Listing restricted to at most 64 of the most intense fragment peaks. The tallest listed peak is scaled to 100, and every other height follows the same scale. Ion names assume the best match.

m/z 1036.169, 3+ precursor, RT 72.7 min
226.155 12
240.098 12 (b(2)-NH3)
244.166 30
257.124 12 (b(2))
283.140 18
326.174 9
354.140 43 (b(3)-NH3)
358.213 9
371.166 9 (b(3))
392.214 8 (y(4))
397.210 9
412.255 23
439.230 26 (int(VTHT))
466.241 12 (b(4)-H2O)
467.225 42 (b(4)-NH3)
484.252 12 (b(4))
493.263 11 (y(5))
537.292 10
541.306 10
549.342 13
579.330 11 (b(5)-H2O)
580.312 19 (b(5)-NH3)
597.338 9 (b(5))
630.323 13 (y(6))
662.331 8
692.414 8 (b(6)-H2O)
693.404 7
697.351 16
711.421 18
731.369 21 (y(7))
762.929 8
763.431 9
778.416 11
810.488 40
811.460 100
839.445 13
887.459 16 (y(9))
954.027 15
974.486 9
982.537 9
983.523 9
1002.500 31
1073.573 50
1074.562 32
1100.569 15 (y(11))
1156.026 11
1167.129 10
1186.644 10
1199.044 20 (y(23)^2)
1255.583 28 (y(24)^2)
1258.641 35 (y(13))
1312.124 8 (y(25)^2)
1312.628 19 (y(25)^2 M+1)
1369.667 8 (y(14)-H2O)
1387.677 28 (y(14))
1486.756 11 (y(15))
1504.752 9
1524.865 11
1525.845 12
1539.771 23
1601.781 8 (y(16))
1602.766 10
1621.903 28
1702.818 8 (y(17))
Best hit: QQNLILSYAEDETDVEGTVNGVTHTSTGK (99%)
Mods: none; Molecular formula: C130H208N36O52; Monoisotopic mass: 3105.4738 Da; Backbone bonds with an ion: 16 of 28; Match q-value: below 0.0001; Measured neutral mass: 3105.485 Da

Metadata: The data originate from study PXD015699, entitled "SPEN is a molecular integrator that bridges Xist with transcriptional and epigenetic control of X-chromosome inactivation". Origin (species): Mus musculus. Protease used: trypsin. Which instrument and fragmentation? Q Exactive HF-X and HCD.